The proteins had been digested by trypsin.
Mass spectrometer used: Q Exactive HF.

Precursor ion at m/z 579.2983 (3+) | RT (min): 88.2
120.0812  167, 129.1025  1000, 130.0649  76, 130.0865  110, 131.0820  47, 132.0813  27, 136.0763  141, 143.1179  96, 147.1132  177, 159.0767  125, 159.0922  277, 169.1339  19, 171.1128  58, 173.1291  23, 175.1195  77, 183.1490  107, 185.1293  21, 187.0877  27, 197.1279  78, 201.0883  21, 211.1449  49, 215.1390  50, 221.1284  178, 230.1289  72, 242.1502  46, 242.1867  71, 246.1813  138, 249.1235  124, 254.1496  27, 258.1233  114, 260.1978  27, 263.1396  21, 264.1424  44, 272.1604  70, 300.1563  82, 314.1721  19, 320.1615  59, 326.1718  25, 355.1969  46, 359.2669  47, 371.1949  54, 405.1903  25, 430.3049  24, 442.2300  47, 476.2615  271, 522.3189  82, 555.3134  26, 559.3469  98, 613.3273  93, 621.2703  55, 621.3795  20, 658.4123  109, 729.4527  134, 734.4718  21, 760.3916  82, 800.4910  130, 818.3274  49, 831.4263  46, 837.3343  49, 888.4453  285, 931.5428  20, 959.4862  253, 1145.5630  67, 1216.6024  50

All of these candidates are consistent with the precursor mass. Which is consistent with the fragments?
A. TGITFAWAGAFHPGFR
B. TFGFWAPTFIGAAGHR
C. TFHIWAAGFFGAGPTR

Pick A, TGITFAWAGAFHPGFR. Matches (b and y ions) = 11 for A, 2 for B and 2 for C.

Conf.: probable, 90%
Explained peaks: immonium F = 120.0812; a2 = 131.0820; b2 = 159.0767; immonium W = 159.0922; y1 = 175.1195; b3-H2O = 254.1496; b3 = 272.1604; int(TFA) = 320.1615; b4-H2O = 355.1969; int(FAW) = 405.1903; y4 = 476.2615; y5 = 613.3273; y6 = 760.3916; y7 = 831.4263; y8 = 888.4453; y9 = 959.4862; y10 = 1145.5630; y11 = 1216.6024